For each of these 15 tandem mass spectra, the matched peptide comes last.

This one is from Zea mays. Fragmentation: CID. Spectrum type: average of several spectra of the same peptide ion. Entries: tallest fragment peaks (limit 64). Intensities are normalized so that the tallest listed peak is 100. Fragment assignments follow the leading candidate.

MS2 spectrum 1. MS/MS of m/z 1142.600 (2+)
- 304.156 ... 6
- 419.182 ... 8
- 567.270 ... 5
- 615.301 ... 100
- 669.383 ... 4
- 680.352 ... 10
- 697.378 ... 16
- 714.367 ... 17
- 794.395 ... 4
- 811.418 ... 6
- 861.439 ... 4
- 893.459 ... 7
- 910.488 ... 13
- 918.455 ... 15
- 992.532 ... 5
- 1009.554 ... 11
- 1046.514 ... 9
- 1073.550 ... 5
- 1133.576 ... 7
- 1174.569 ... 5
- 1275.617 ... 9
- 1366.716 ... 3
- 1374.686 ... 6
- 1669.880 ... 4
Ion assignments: y5 615.301, y6 714.367, b7 697.378, y8 918.455, b9 910.488, b10 1009.554, b7-NH3 680.352, y11 1275.617, y9 1046.514, y3 419.182, b9-NH3 893.459, precursor-H2O++ 1133.576, y2 304.156, y12 1374.686, b8 811.418, y10 1174.569, b6-NH3 567.270, b10-NH3 992.532, y14++ 794.395, a7 669.383, y7 861.439, b16 1669.880, b13 1366.716
Peptide call: GLGLENINVVTQQGFVPVDER (confidence 99%)
Mods: none; Calculated mass: 2283.1859 Da

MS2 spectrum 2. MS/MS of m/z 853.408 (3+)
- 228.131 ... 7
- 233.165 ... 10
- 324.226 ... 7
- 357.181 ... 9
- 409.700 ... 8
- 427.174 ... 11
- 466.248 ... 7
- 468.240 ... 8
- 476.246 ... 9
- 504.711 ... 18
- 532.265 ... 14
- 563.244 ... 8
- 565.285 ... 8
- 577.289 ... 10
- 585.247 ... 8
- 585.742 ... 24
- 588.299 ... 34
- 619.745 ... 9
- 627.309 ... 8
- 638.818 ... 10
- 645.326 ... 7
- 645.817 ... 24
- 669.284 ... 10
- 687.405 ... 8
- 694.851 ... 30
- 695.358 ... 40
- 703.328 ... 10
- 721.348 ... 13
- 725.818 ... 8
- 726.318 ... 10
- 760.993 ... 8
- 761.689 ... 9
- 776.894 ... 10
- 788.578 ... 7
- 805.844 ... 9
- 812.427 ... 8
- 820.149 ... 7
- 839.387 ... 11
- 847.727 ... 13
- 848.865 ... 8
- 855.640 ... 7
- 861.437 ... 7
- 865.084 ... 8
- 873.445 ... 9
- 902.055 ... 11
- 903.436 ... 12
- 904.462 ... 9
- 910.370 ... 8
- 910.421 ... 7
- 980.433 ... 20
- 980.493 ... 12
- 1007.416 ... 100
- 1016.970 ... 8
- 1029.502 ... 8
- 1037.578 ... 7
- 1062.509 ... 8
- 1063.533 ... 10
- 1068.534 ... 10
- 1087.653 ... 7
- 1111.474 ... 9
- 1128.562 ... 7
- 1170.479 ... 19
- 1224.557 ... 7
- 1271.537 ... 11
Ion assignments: y7 1007.416, y8++ 585.742, y8 1170.479, b7 721.348, precursor-NH3+++ 847.727, b5 577.289, a2 233.165, b7-H2O 703.328, b4 476.246, y12-NH3++ 805.844, b10 1062.509, y6 910.370, y14-H2O++ 910.421
Peptide call: FLQSTGSPLMLNVYPYYDYMR (confidence 90%)
Mods: none; Calculated mass: 2557.2022 Da

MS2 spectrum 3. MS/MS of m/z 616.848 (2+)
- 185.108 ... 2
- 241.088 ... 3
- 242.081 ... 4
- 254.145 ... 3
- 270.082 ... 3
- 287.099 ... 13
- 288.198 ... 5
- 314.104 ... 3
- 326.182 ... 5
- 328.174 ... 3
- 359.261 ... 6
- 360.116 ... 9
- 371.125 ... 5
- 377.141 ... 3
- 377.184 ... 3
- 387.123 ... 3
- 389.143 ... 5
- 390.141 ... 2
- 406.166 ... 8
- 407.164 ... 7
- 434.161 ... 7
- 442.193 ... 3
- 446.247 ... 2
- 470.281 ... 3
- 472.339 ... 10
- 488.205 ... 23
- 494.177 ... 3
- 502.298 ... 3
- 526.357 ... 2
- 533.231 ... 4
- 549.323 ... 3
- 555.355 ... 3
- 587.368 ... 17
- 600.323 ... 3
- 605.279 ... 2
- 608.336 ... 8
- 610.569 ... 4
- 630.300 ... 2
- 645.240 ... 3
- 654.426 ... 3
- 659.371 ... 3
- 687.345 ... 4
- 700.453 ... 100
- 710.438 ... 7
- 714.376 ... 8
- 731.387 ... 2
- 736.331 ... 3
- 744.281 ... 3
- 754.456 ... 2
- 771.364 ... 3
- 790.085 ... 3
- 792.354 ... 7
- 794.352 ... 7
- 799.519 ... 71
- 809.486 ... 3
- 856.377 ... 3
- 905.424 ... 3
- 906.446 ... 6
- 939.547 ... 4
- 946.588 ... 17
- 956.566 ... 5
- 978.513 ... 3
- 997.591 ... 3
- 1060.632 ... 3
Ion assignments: y6 700.453, y7 799.519, y5 587.368, y8 946.588, b3 287.099, y4 472.339, precursor-NH3++ 608.336, a4 406.166, b4 434.161, y3 359.261, b5 533.231, y9 1060.632, int. DNF 377.141
Peptide call: GDNFVLDLIVK (confidence 99%)
Mods: none; Calculated mass: 1231.6812 Da

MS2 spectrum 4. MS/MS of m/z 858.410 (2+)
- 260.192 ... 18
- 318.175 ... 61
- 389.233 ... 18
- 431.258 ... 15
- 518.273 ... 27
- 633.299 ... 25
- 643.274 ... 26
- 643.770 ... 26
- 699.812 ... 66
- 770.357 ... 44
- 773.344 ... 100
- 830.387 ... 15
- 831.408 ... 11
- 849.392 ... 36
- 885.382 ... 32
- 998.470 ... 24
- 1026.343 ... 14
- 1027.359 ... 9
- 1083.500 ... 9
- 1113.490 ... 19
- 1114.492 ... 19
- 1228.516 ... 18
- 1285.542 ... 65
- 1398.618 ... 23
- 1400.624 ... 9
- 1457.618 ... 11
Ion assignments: y13++ 773.344, y12++ 699.812, y11 1285.542, b3 318.175, y6 770.357, precursor-H2O++ 849.392, y7 885.382, y4 518.273, y11++ iso1 643.770, y11++ 643.274, y5 633.299, y8 998.470, y12 1398.618, y9 iso1 1114.492, y9 1113.490, y3 389.233, y2 260.192, y10 1228.516, b4 431.258, b8 831.408, b10 1083.500
Peptide call: GLFLGDDLDHDEEIK (confidence 99%)
Mods: none; Calculated mass: 1714.8050 Da

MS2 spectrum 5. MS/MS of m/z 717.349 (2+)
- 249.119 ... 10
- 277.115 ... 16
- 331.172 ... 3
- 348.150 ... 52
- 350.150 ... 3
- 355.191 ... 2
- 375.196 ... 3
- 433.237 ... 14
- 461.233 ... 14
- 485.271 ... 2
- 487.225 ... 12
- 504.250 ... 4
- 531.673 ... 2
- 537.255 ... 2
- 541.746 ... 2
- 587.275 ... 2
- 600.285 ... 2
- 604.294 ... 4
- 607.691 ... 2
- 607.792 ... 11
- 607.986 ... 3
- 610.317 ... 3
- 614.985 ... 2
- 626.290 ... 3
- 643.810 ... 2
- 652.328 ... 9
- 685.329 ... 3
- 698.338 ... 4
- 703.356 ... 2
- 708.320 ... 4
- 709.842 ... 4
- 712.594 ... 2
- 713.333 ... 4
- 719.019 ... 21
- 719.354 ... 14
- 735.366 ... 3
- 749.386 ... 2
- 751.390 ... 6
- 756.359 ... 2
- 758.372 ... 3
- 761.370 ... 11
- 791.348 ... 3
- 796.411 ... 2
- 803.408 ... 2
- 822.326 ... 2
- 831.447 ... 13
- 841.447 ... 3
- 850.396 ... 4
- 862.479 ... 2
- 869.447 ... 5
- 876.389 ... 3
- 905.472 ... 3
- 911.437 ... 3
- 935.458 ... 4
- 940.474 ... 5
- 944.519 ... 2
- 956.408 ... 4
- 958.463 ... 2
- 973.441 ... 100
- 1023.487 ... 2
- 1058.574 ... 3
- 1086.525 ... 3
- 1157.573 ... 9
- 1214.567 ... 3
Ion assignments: y9 973.441, b3 348.150, b2 277.115, b4 461.233, a4 433.237, y9++ 487.225, y7 761.370, a2 249.119, y11 1157.573, y9-NH3 956.408, precursor-H2O++ 708.320, y10 1086.525, y3 375.196, y8 876.389, y12++ 643.810
Peptide call: FEAIPDGLSEAER (confidence 99%)
Mods: none; Calculated mass: 1432.6834 Da

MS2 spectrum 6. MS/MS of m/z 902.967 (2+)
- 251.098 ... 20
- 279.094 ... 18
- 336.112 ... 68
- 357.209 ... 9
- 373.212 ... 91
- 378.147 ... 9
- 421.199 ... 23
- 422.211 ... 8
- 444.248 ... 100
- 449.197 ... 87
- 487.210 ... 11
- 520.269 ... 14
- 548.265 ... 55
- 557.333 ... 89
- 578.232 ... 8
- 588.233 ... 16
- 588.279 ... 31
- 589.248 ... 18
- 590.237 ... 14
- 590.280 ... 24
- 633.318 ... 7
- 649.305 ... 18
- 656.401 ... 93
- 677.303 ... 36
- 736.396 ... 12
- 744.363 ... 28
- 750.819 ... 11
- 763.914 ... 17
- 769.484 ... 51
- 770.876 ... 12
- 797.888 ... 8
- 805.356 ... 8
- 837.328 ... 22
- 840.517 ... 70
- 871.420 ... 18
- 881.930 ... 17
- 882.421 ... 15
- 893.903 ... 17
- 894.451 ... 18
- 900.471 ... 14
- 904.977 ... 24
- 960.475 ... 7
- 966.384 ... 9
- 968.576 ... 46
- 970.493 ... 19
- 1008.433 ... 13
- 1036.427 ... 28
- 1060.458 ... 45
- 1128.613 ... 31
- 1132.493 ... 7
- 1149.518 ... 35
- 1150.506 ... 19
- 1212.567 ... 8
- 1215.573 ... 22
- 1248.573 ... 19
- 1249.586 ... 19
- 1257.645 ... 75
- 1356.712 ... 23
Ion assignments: y4 444.248, y6 656.401, y3 373.212, y5 557.333, b4 449.197, y11 1257.645, y8 840.517, b3 336.112, b5 548.265, y7 769.484, y9 968.576, b6 677.303, b10 1149.518, y10 1128.613, b9 1036.427, y12 1356.712, a4 421.199, b7 837.328, a2 251.098, b11 iso1 1249.586, b10 iso1 1150.506, b11 1248.573, a6 649.305, b2 279.094, precursor-NH3++ 894.451, y14++ 763.914, a5 520.269, a9 1008.433, b10-NH3 1132.493
Peptide call: DYGLVEC(cam)QALVLAPTR (confidence 99%)
Mods: carbamidomethylation on C7; Calculated mass: 1803.9189 Da

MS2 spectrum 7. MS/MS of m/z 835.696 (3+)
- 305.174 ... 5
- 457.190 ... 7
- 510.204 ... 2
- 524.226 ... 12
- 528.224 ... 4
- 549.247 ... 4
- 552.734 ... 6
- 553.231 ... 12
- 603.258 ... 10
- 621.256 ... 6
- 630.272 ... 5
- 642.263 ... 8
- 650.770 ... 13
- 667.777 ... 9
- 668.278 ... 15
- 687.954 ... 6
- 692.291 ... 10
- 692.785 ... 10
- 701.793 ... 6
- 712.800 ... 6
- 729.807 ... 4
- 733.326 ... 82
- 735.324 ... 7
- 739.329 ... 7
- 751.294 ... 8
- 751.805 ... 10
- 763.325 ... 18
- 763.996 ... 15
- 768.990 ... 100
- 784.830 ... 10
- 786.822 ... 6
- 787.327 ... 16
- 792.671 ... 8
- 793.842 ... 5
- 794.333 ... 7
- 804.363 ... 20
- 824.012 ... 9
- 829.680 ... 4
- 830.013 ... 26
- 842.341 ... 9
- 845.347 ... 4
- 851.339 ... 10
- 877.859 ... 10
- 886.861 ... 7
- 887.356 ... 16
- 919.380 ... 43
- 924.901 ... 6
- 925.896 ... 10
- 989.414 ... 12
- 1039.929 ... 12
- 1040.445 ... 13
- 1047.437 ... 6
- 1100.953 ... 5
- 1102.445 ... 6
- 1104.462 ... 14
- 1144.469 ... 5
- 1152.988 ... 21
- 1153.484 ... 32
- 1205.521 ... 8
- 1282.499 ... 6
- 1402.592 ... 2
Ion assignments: y22+++ 768.990, y7 733.326, y9 919.380, b11-H2O 1153.484, precursor-NH3+++ 830.013, y22++ 1152.988, y8 804.363, y8-NH3 787.327, y13++ iso1 668.278, y11 1104.462, y20++ iso1 1040.445, b12++ 650.770, y19++ 989.414, y10++ 524.226, y20++ 1039.929, y15-H2O++ 751.805, b17-H2O++ 877.859, b15-H2O++ 784.830, y12++ 603.258, b13-NH3++ 692.785, b13-H2O++ 692.291, b16++ 851.339, y13++ 667.777, b16-H2O++ 842.341, y23+++ 792.671, b12-NH3++ 642.263, y12 1205.521, int. PETE 457.190, b15++ iso1 794.333, b17++ 886.861, y10 1047.437, y11++ 552.734, b12-H2O 1282.499, y18++ 924.901, b21++ 1100.953, y3 305.174, y22-NH3++ 1144.469, b15++ 793.842, precursor-H2O+++ 829.680, y5 549.247, b14++ 729.807, b5 528.224, b5-H2O 510.204
Peptide call: EAPETEEAKDAETGQDAPSEDGTK (confidence 99%)
Mods: none; Calculated mass: 2504.0674 Da

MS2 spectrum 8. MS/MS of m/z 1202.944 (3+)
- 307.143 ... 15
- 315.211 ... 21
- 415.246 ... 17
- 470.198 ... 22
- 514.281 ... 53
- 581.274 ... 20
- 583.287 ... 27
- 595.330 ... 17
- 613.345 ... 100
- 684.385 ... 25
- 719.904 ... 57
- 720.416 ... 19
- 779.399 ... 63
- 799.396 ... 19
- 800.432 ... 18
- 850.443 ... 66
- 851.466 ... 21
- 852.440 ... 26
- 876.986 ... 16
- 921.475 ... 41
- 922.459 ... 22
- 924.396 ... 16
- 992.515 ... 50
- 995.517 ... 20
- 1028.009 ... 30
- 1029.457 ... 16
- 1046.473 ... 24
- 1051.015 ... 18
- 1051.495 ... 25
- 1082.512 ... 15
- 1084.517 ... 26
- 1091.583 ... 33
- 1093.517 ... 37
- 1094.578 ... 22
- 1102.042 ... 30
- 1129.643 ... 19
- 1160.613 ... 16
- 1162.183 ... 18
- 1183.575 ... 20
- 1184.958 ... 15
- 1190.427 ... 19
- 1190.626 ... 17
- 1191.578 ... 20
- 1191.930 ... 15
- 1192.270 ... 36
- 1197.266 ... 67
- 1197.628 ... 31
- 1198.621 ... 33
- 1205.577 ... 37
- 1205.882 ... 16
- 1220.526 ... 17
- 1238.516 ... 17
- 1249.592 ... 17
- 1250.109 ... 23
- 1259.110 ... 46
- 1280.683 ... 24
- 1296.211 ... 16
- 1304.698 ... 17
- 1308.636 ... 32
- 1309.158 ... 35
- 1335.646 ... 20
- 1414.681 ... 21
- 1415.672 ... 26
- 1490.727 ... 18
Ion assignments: precursor-NH3+++ 1197.266, y7 850.443, y6 779.399, y9 992.515, y8 921.475, y10 1091.583, y4 583.287, b25-NH3++ 1250.109, y3 470.198, b29++ 1414.681, b21++ 1051.015, y11 1190.626, b25-H2O++ 1249.592, y12 1304.698, y23-H2O++ 1160.613, y2 307.143
Peptide call: GEKPDLALVAC(cam)DVDATVAGAFTTNVVAAAPVLYC(cam)K (confidence 90%)
Mods: carbamidomethylation on C11 and carbamidomethylation on C34; Calculated mass: 3605.8110 Da

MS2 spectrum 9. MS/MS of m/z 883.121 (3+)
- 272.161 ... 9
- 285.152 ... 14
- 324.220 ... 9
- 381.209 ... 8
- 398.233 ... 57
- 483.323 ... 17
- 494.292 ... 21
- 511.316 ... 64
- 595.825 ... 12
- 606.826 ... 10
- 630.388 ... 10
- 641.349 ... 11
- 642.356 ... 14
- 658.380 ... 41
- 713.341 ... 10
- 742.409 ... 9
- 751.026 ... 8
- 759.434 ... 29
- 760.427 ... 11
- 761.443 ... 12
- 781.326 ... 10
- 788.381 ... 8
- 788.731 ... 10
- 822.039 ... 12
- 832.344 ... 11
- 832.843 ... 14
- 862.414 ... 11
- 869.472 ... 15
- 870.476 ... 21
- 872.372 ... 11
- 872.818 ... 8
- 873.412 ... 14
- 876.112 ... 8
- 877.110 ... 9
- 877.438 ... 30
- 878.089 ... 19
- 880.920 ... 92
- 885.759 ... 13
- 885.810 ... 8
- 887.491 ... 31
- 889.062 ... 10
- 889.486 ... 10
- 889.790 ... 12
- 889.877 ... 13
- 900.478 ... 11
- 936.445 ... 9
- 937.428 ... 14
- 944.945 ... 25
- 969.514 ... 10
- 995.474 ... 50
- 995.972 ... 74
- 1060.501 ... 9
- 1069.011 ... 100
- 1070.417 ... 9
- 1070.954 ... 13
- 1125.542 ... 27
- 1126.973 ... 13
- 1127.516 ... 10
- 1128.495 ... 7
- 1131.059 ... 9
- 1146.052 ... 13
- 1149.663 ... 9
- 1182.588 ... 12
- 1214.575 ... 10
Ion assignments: y19++ 1069.011, y16++ 880.920, y18++ iso1 995.972, b5 511.316, b4 398.233, y18++ 995.474, b6 658.380, b8 887.491, precursor-NH3+++ 877.438, b7 759.434, y20++ 1125.542, y17++ 944.945, b8-NH3 870.476, b5-NH3 494.292, a5 483.323, b8-H2O 869.472, b3 285.152, y11++ 595.825, b7 iso1 760.427, b6-NH3 641.349, a6 630.388, y17-NH3++ 936.445, b21++ 1131.059, y19-NH3++ 1060.501, b7-NH3 742.409, precursor-H2O+++ 877.110, b4-NH3 381.209
Peptide call: GLNLLFTQPNDEDPLNHEAAAVLR (confidence 90%)
Mods: none; Calculated mass: 2646.3402 Da

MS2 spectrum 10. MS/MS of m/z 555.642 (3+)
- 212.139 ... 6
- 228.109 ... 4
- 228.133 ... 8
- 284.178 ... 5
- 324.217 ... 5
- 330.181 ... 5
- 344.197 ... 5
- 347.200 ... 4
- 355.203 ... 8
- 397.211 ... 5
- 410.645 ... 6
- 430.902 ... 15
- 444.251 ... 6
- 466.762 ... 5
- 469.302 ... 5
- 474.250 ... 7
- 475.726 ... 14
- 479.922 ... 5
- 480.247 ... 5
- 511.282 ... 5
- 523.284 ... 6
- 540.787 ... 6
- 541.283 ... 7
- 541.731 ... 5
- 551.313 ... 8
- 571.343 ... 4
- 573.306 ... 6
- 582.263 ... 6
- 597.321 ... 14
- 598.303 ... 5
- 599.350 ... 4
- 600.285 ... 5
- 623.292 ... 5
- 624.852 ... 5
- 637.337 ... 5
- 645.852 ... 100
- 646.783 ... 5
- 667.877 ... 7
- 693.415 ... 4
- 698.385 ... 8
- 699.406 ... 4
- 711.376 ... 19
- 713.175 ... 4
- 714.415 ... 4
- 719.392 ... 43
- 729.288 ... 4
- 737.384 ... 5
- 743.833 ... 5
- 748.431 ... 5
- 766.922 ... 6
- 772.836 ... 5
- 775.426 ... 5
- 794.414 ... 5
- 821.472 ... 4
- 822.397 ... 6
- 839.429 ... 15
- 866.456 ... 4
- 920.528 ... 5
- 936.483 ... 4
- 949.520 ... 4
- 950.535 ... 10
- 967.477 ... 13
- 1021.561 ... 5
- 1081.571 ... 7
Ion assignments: y11++ 645.852, y12++ 719.392, y6 711.376, y7 839.429, y10++ 597.321, y8-NH3++ 475.726, y8 967.477, b3 228.133, y3 355.203, y9++ iso1 541.283, y7-NH3 822.397, y9++ 540.787, y13-H2O++ 766.922, y12+++ 479.922, y5 598.303, y11-NH3++ 637.337, int. PLLQQL 693.415
Peptide call: GGLFPLLQQLNEHAK (confidence 99%)
Mods: none; Calculated mass: 1663.9046 Da

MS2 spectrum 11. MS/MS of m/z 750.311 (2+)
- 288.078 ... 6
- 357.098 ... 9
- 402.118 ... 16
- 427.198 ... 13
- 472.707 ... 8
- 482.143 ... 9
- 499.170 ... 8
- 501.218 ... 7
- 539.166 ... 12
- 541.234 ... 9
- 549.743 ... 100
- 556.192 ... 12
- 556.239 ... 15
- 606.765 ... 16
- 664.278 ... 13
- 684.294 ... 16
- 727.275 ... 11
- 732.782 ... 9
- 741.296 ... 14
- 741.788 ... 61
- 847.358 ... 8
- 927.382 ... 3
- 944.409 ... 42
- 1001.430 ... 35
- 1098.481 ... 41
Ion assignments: y9++ 549.743, precursor-NH3++ 741.788, y7 944.409, y9 1098.481, y8 1001.430, y10++ 606.765, y5 684.294, b4 402.118, y4 556.239, precursor-H2O++ 741.296, y3 427.198, y11++ 664.278, b6-NH3 539.166, b6 556.192, b5-NH3 482.143, y9-NH3++ 541.234, y6 847.358, y7++ 472.707, b5 499.170, y8++ 501.218, b3 288.078, y7-NH3 927.382
Peptide call: GDDNPGPYQEHDR (confidence 99%)
Mods: none; Calculated mass: 1498.6073 Da

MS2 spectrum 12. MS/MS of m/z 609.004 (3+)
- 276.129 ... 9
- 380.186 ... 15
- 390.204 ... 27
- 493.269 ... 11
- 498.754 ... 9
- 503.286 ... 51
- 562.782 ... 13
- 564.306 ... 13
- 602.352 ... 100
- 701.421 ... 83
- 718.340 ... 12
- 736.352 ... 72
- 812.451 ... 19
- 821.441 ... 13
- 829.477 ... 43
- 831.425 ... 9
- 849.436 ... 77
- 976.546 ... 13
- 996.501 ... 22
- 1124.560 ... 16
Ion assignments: y5 602.352, y6 701.421, b8 849.436, b7 736.352, y4 503.286, y7 829.477, y3 390.204, b9 996.501, y7-NH3 812.451, b10 1124.560, b3 380.186, y8 976.546, b10++ 562.782, b5 564.306, a8 821.441, b7-H2O 718.340, b4 493.269, int. FQ 276.129, b8-H2O 831.425, b9++ 498.754
Peptide call: EHILAGDIFQVVLSQR (confidence 99%)
Mods: none; Calculated mass: 1823.9894 Da

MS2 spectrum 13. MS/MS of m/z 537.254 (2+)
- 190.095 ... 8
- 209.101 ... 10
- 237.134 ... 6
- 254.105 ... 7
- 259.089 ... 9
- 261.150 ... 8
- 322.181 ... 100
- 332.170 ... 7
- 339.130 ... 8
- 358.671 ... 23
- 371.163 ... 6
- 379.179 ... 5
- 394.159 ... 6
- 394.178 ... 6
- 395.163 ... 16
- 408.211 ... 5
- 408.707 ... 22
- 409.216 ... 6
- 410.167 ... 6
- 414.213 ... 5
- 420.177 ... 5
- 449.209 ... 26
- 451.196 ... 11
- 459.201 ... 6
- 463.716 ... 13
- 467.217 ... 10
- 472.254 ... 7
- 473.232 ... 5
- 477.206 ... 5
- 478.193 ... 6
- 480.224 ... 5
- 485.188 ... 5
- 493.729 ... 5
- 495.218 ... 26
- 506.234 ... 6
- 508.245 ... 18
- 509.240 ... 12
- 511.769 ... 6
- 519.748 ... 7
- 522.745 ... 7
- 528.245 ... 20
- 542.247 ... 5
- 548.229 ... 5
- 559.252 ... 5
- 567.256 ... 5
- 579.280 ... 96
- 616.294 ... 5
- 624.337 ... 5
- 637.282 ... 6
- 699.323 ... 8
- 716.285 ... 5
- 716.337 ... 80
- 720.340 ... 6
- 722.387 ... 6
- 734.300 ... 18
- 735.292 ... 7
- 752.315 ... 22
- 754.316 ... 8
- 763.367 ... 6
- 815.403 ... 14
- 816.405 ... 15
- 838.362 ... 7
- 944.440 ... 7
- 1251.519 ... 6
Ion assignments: y2 322.181, y5 579.280, y6 716.337, b4 495.218, y6++ 358.671, b7 752.315, precursor-H2O++ 528.245, y4 508.245, b7-H2O 734.300, int. HAAD 395.163, y7 815.403, y8-H2O++ 463.716, y4 iso1 509.240, int. HA 209.101, a4 467.217, b2 259.089, y6-NH3 699.323, y8 944.440, b7-H2O iso1 735.292, b6 637.282, int. VH 237.134, y3-NH3 420.177, b4-H2O 477.206, b5-H2O 548.229, y7++ 408.211
Peptide call: EEVHAADFR (confidence 99%)
Mods: none; Calculated mass: 1072.4938 Da

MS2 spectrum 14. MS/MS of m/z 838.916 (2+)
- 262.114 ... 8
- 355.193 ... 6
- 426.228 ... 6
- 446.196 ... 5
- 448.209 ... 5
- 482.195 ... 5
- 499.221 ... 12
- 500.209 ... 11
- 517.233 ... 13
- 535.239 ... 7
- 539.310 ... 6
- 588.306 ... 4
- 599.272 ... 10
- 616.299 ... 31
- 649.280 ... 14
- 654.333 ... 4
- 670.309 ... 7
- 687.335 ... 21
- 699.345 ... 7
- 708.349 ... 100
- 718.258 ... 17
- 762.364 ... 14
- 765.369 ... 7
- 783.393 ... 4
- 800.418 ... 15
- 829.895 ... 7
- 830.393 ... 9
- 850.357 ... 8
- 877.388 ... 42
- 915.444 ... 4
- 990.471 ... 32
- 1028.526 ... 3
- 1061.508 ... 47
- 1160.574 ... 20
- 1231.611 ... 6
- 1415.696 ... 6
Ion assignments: y14++ 708.349, y10 1061.508, y8 877.388, y9 990.471, b6 616.299, b7 687.335, y11 1160.574, b8 800.418, y6 649.280, y7 762.364, b5 517.233, b5-H2O 499.221, b5-NH3 500.209, b6-NH3 599.272, precursor-NH3++ 830.393, b2 262.114, y5 535.239, b7-NH3 670.309, precursor-H2O++ 829.895, y15++ 765.369, y14-H2O++ 699.345, y12 1231.611, int. PSAVA 426.228, int. PSAVAI 539.310, int. PSAV 355.193, b4 446.196, y4 448.209, a6 588.306, b8-NH3 783.393, b9 915.444, b10 1028.526
Peptide call: FNPSAVAIDLNSGESR (confidence 99%)
Mods: none; Calculated mass: 1675.8166 Da

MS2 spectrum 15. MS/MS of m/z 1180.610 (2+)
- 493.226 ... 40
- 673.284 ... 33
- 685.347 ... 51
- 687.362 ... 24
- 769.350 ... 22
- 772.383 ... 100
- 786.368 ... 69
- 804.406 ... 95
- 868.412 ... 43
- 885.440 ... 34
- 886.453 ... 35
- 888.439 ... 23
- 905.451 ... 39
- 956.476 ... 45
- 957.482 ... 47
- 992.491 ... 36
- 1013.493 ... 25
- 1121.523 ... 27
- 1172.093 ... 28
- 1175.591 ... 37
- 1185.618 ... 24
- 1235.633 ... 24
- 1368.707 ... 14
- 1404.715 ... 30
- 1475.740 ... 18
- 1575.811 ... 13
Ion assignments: y8 804.406, b7 786.368, b9 iso1 957.482, b9 956.476, b8-NH3 868.412, y5 493.226, y9 905.451, y10 992.491, b8 iso1 886.453, b8 885.440, b6 673.284, y14 1404.715, precursor-NH3++ 1172.093, y11 1121.523, b10 1013.493, y9-NH3 888.439, b7-NH3 769.350, y15 1475.740, b13 1368.707
Peptide call: GQEMLNLVAGLLESTPTISSGSR (confidence 90%)
Mods: none; Calculated mass: 2359.2053 Da